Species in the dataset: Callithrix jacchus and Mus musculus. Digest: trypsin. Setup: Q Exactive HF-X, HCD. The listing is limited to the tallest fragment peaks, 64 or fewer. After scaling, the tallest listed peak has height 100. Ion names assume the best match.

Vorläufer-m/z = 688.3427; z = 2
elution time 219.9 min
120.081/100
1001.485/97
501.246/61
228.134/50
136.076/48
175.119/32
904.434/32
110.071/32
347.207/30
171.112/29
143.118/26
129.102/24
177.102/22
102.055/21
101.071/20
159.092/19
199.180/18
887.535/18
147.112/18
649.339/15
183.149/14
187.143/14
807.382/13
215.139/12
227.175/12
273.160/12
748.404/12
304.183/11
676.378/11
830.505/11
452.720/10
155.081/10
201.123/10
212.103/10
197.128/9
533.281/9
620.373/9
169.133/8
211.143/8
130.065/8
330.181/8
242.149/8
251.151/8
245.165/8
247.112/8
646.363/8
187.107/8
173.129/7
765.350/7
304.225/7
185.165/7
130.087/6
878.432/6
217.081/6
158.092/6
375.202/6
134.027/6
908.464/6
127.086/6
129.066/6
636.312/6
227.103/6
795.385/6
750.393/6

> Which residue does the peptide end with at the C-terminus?
Arginine, symbol R.

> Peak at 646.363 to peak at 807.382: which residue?
Observed difference: 161.019. Matching residue: cysteine (C) with carboxymethylation. Residue mass: 161.015.

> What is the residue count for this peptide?
Length: 13 residues.

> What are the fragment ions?
mz,ion
175.119,y1 +R
533.281,y5
646.363,y6 +L
807.382,y7 +C[+58.0055]
904.434,y8 +P
452.720,y8^2
1001.485,y9 +P
501.246,y9^2
171.112,b2 +GL
228.134,b3 +G
375.202,b4 +F
158.092,y1-NH3
143.118,a2
347.207,a4
127.086,internal-GP-CO
155.081,internal-GP
212.103,internal-GGP
120.081,imm(F)

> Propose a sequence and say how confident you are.
GLGFPPC[+58.0055]LGGPFR [near certain]

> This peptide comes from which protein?
Trifunctional enzyme subunit alpha, mitochondrial (Hadha, Q8BMS1, Mus musculus), residues 707 to 719 (not unique: other genes encoding it, 1).

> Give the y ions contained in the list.
y1, y5, y6, y7, y8 and y9.

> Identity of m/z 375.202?
Ion b4 is the peak at m/z 375.202: the first 4 residues (GLGF), charge 1+.